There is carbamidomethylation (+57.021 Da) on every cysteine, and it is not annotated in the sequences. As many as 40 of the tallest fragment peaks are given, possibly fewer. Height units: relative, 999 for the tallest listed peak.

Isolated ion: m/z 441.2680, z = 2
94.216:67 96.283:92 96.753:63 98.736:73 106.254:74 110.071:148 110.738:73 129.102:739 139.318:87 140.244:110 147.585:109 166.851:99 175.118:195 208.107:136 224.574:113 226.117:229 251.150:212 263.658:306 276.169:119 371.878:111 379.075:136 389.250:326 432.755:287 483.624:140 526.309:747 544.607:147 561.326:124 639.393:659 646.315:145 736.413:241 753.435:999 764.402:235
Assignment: KNLHLTR
ID confidence: very high
Modifications: none
Calculated monoisotopic mass: 880.5243 Da
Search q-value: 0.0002
Observed mass: 880.521 Da
Order not shown by the fragments: none
Interpreted peaks:
110.071,immonium H
175.118,y1
226.117,b2-NH3
251.150,int. LH
263.658,y4(2+)
276.169,y2
389.250,y3
432.755,parent-NH3(2+)
526.309,y4
639.393,y5
736.413,y6-NH3
753.435,y6

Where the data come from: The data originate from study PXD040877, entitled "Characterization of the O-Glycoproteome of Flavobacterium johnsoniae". The sample comes from Flavobacterium johnsoniae UW101. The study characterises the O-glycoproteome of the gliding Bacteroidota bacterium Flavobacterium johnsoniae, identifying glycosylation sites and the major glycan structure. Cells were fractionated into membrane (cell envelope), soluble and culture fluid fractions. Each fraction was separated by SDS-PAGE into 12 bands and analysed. The sample: strain: UW101; extract: SDS-PAGE gel bands, trypsin digest. The sample was digested using trypsin. The mass spectrometer used for acquisition was Orbitrap Fusion Lumos.